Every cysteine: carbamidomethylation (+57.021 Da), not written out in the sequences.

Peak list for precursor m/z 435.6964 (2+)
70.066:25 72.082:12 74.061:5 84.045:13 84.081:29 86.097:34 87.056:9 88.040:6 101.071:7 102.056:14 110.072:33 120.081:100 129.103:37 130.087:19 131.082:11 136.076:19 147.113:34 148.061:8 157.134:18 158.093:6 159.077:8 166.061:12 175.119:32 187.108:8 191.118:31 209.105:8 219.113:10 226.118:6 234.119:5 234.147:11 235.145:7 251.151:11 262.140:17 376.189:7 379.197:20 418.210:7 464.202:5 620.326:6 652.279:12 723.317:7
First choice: FASTSDDK, probability 0.99
Explained intensity: 47%
Backbone bonds with an ion: 5 of 7
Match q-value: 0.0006
Organism: Caenorhabditis elegans
Residues the ladder does not order: S3-T4, S5-D6
Fragment ions:
70.066 25 unassigned
72.082 12 unassigned
74.061 5 imm T
84.045 13 unassigned
84.081 29 imm K-NH3
86.097 34 unassigned
87.056 9 unassigned
88.040 6 imm D
101.071 7 unassigned
102.056 14 unassigned
110.072 33 unassigned
120.081 100 imm F
129.103 37 y1-H2O
130.087 19 y1-NH3
131.082 11 unassigned
136.076 19 unassigned
147.113 34 y1
148.061 8 unassigned
157.134 18 unassigned
158.093 6 unassigned
159.077 8 unassigned
166.061 12 unassigned
175.119 32 unassigned
187.108 8 unassigned
191.118 31 a2
209.105 8 unassigned
219.113 10 b2
226.118 6 unassigned
234.119 5 unassigned
234.147 11 unassigned
235.145 7 unassigned
251.151 11 unassigned
262.140 17 y2
376.189 7 unassigned
379.197 20 unassigned
418.210 7 unassigned
464.202 5 y4
620.326 6 unassigned
652.279 12 y6
723.317 7 y7

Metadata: The study's record names Caenorhabditis elegans and Homo sapiens. Protease: trypsin. Measured on Q Exactive HF (HCD).